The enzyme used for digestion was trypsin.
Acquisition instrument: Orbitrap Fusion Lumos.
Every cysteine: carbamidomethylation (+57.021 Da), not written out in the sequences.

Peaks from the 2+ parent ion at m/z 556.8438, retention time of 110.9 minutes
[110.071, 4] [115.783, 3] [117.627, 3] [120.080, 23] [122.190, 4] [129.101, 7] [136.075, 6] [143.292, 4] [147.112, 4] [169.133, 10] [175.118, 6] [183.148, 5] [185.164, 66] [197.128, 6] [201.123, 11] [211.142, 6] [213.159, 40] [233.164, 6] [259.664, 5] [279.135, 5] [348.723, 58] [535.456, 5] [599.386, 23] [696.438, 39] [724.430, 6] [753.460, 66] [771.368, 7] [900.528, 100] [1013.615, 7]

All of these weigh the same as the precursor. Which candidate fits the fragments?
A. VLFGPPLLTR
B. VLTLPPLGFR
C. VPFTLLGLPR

Answer: A

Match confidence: firm
Assigned peaks: 175.118 y1+ | 599.386 y5+ | 696.438 y6+ | 348.723 y6++ | 753.460 y7+ | 900.528 y8+ | 1013.615 y9+ | 213.159 b2+ | 185.164 a2+ | 183.148 int(PL-CO) | 211.142 int(PL) | 120.080 immonium F